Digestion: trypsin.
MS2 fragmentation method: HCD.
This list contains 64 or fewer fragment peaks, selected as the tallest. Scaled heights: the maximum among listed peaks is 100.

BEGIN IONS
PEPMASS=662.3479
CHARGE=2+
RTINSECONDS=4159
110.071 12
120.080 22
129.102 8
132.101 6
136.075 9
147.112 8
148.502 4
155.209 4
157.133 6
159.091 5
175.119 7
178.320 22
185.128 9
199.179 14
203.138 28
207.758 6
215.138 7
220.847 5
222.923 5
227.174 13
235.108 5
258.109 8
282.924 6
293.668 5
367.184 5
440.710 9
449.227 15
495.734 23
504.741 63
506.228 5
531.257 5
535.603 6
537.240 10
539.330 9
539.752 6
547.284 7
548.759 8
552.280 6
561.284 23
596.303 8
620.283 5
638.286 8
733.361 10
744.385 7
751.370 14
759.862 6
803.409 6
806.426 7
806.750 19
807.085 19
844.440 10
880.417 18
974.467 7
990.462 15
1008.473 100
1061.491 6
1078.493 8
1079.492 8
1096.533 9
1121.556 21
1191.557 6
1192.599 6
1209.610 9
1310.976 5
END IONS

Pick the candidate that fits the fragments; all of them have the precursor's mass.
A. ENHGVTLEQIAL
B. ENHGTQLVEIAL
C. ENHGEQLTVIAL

Answer: A, ENHGVTLEQIAL.

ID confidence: high
Ions assigned: H immonium (110.07), y1+ (132.10), y2-H2O+ (185.13), y2+ (203.14), int TL (215.14), int EQ (258.11), b7-H2O++ (367.18), b8++ (440.71), b9-H2O++ (495.73), b9++ (504.74), b5+ (537.24), b10-H2O++ (552.28), b10++ (561.28), b6-H2O+ (620.28), b6+ (638.29), b7-H2O+ (733.36), b7+ (751.37), b8+ (880.42), b9-H2O+ (990.46), b9+ (1008.47), b10+ (1121.56), b11+ (1192.60)